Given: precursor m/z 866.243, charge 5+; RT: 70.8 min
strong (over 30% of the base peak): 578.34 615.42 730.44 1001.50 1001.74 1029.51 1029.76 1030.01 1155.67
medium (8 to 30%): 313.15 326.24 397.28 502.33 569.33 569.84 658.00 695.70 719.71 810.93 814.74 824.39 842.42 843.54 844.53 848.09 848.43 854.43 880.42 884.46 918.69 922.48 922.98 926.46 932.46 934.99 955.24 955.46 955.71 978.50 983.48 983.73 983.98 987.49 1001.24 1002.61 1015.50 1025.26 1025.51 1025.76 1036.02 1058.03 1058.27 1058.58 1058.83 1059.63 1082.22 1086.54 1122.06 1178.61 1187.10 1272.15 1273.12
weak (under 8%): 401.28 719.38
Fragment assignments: {"401.28": "y3 +LIR", "502.33": "y4 +T", "615.42": "y5 +L", "730.44": "y6 +D", "1155.67": "y11", "578.34": "y11²⁺", "810.93": "y15²⁺", "884.46": "y16²⁺ +F", "934.99": "y17²⁺ +T", "978.50": "y18²⁺ +S", "1036.02": "y19²⁺ +D", "1086.54": "y20²⁺ +T", "1122.06": "y21²⁺ +A", "1178.61": "y22²⁺ +L", "1082.22": "y29³⁺", "326.24": "b3 +VLL", "397.28": "b4 +A", "922.48": "b15²⁺", "658.00": "b16³⁺ +Q", "695.70": "b17³⁺ +L", "719.38": "b18³⁺ +A", "1015.50": "b26³⁺", "569.33": "y11-H2O²⁺", "313.15": "int PGGT", "569.84": "y11-H2O²⁺ M+1", "719.71": "b18³⁺ M+1", "922.98": "b15²⁺ M+1"}
Interpretation: VLLALFC(+57.02)HEPC(+57.02)RPLHQLATDSTFSLDQPGGTLDLTLIR + a sodium ion in place of a proton (+21.982 Da) (site open) (probable)
Protein: Transcription intermediary factor 1-beta (TRIM28, Q13263)
Protein positions: 707-744
Taxon: Homo sapiens
Observed mass: 4326.179 Da

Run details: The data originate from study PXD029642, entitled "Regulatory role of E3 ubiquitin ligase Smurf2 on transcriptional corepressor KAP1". Origin (species): Homo sapiens. Sample details: strain: HEK293T; material: cells; genotype: FLAG-KAP1 overexpression. Cleaved with trypsin. Measured on Q Exactive (HCD).